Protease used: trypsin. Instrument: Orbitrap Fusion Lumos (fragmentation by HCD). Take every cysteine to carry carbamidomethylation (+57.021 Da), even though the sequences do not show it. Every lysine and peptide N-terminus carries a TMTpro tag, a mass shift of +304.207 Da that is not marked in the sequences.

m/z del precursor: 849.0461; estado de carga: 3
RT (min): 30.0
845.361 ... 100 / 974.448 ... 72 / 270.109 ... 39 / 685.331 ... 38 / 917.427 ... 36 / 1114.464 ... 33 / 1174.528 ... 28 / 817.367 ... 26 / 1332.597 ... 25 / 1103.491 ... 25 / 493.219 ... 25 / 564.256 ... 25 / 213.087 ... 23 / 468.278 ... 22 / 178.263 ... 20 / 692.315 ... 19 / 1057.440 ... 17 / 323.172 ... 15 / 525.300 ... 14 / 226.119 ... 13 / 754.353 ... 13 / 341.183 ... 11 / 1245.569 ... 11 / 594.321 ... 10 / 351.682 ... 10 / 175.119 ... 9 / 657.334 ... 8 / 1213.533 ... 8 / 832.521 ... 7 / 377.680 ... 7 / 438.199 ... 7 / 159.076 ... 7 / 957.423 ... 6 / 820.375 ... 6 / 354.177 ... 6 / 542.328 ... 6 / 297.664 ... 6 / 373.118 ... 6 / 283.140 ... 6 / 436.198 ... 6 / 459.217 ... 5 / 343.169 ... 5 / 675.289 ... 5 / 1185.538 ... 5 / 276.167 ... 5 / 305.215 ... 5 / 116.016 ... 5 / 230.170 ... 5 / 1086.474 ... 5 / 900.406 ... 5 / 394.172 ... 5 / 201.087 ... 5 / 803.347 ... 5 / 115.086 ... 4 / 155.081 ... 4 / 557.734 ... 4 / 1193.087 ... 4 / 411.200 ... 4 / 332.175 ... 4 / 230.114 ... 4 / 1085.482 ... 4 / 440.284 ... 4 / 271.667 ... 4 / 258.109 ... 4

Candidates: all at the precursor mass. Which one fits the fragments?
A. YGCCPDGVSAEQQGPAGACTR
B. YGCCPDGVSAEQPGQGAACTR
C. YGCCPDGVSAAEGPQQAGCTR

C.

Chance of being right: 99%
Explained peaks:
  155.081 internal GP
  159.076 internal SA
  175.119 y1
  201.087 internal AE
  213.087 internal PD
  226.119 internal PQ
  230.114 internal SAA
  258.109 internal AEG
  270.109 internal PDG
  276.167 y2
  283.140 internal GPQ
  305.215 cleaved tag
  354.177 internal PQQ
  373.118 internal CPD
  411.200 internal GPQQ
  436.198 y3
  440.284 a1
  459.217 y8(2+)
  468.278 b1
  493.219 y4
  525.300 b2
  564.256 y5
  657.334 a3
  675.289 y6-17
  685.331 b3
  692.315 y6
  803.347 y7-17
  817.367 a4
  820.375 y7
  845.361 b4
  900.406 y8-17
  917.427 y8
  957.423 y9-17
  974.448 y9
  1057.440 b6
  1085.482 y10-18
  1086.474 y10-17
  1103.491 y10
  1114.464 b7
  1174.528 y11
  1185.538 a8
  1213.533 b8
  1245.569 y12
  1332.597 y13